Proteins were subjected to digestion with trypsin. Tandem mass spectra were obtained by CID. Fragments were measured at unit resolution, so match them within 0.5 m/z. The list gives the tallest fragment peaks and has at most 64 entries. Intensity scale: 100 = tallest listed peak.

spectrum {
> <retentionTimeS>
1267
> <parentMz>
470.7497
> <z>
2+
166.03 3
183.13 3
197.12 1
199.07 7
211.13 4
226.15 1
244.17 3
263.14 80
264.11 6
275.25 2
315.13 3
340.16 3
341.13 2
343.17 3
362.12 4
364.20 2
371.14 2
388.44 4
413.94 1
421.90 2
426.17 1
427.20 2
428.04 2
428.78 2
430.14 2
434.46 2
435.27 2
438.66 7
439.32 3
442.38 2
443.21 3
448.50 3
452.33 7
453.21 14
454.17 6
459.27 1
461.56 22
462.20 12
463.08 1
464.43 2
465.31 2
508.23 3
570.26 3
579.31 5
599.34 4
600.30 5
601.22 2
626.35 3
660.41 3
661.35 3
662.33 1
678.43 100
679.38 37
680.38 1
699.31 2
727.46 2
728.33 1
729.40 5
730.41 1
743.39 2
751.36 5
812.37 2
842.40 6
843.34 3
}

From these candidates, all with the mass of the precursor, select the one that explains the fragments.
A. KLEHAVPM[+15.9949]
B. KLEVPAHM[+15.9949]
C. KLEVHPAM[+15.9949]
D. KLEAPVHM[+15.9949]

Candidate A, KLEHAVPM[+15.9949]. Count the b and y ions that match: 12 for A, 6 for B, 6 for C and 7 for D.

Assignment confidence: high, 99%
Explained peaks:
ion	m/z
y_1	166.03
y_2	263.14
a_3	343.17
y_3	362.12
b_3	371.14
p-H2O++	461.56
b_4	508.23
y_5	570.26
b_5	579.31
b_6-H2O	660.41
b_6-NH3	661.35
b_6-NH3 isotope	662.33
b_6	678.43
b_6 isotope	679.38